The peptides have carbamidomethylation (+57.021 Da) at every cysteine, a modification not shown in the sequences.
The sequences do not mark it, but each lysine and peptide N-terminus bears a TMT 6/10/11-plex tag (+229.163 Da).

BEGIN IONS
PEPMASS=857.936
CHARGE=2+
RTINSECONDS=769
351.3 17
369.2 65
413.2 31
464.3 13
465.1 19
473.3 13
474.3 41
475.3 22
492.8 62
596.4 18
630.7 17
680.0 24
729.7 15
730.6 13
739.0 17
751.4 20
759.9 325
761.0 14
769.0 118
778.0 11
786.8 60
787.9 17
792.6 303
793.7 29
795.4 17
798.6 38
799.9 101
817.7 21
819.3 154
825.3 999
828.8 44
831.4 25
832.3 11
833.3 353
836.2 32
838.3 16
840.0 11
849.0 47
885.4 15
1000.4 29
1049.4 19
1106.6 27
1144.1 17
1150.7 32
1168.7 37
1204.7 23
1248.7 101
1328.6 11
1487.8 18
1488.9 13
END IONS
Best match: NS[Phospho]PVTKT[Phospho]PPR - about even; else NS[Phospho]PVT[Phospho]KTPPR - less likely
Neutral mass: 1713.857 Da
Labelled peaks, taking the likeliest candidate:
y(3) 369.2
y(8) 1204.7
y(8)-H3PO4 1106.6
b(2)-H3PO4 413.2
b(7)-H3PO4 1248.7
parent-H2O++ 849.0

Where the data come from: This sample is of Homo sapiens origin. Sample details: strain: HEK293T; material: cells; extract: phosphopeptide enrichment (Fe-NTA); fraction: 4. Digested with trypsin. Peptides were fragmented with CID and the spectra were recorded on Orbitrap Fusion Lumos. Expect fragment mass errors of up to 0.5 m/z.